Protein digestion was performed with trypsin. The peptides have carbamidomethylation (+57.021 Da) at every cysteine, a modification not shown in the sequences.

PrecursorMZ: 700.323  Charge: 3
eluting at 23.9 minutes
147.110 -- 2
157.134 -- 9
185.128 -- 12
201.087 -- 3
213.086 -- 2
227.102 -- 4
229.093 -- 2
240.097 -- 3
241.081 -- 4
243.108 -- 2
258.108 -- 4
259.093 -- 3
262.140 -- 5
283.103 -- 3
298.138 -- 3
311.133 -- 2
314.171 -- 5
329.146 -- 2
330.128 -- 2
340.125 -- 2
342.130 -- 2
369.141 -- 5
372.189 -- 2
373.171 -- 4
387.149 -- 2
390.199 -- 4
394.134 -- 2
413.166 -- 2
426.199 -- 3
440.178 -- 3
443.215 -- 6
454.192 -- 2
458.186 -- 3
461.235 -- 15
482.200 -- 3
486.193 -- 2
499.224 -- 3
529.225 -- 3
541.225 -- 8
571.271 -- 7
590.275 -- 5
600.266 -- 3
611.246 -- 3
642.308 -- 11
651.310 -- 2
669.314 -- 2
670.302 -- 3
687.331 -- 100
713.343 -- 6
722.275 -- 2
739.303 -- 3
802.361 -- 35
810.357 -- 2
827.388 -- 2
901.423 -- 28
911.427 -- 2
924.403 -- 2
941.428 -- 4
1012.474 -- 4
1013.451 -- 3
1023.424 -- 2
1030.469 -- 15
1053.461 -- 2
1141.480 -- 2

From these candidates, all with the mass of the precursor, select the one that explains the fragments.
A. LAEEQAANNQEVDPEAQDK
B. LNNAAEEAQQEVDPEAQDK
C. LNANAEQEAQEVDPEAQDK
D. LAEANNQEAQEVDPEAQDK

A fits best. How many b and y ions match? 17 for A, 10 for B, 10 for C and 12 for D.

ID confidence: 99%
Identified fragments: 147.110 -> y1 | 157.134 -> a2 | 185.128 -> b2 | 201.087 -> int AE | 213.086 -> int DP | 227.102 -> int PE | 229.093 -> int NN | 240.097 -> int EQ-18 | 241.081 -> int EE-18 | 243.108 -> int NQ | 258.108 -> int EQ | 259.093 -> int EE | 262.140 -> y2 | 298.138 -> int PEA | 311.133 -> int EQA-18 | 314.171 -> b3 | 329.146 -> int EQA | 330.128 -> int AEE | 342.130 -> int DPE | 369.141 -> int EEQ-18 | 372.189 -> y3-18 | 373.171 -> y3-17 | 387.149 -> int EEQ | 390.199 -> y3 | 413.166 -> int DPEA | 426.199 -> int PEAQ | 443.215 -> b4 | 458.186 -> int AEEQ | 461.235 -> y4 | 486.193 -> int NNQE | 541.225 -> int PEAQD | 571.271 -> b5 | 590.275 -> y5 | 642.308 -> b6 | 669.314 -> y6-18 | 670.302 -> y6-17 | 687.331 -> y6 | 713.343 -> b7 | 802.361 -> y7 | 810.357 -> b8-17 | 827.388 -> b8 | 901.423 -> y8 | 924.403 -> b9-17 | 941.428 -> b9 | 1013.451 -> y9-17 | 1030.469 -> y9